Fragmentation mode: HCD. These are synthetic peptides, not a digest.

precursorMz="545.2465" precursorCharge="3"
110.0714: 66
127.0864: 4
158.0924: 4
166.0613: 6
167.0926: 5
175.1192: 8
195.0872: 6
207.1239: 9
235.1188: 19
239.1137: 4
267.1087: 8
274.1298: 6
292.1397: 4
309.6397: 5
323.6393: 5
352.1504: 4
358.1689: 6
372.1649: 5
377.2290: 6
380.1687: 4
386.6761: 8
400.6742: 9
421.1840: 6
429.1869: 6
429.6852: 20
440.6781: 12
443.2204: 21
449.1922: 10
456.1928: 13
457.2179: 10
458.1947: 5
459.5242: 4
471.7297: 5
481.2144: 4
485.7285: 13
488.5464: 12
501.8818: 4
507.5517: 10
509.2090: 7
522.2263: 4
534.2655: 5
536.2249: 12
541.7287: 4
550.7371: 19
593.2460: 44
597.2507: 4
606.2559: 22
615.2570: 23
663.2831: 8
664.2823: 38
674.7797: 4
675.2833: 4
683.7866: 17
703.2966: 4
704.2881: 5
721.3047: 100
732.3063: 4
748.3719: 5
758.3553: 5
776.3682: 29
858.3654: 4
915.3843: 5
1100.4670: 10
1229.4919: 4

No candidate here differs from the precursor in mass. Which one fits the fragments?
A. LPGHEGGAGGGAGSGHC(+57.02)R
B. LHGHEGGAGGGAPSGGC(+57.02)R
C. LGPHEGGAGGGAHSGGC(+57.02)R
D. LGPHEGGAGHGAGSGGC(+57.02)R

Result: D, LGPHEGGAGHGAGSGGC(+57.02)R. Per candidate, the matched b and y ions number 13 for A, 3 for B, 16 for C and 20 for D.

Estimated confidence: firm
Interpreted peaks:
y(8) 721.3047
immonium H 110.0714
y(6) 593.2460
y(7) 664.2823
b(9) 776.3682
y(14)^2 615.2570
y(14)-H2O^2 606.2559
y(9)^2 429.6852
y(13)^2 550.7371
PH internal 235.1188
y(15)^2 683.7866
y(15)^3 456.1928
b(11)^2 485.7285
y(5) 536.2249
y(16)^3 488.5464
y(17)^3 507.5517
b(10)^2 457.2179
y(4) 449.1922
y(13) 1100.4670
PH-CO internal 207.1239
y(1) 175.1192
HE internal 267.1087
GPHE internal 421.1840
GH internal 195.0872
GH-CO internal 167.0926
y(10) 915.3843
b(5) 534.2655
y(10)^2 458.1947
a(9) 748.3719
y(7)-H2O^2 323.6393
b(9)-H2O 758.3553
y(15)-H2O^2 13C 675.2833
GPH internal 292.1397
y(9) 858.3654
y(13)-H2O^2 541.7287
y(1)-NH3 158.0924
HE-CO internal 239.1137
y(12)^2 522.2263
y(8)-H2O^2 352.1504
y(8)-H2O 703.2966
y(15)-H2O^2 674.7797
y(16)^2 732.3063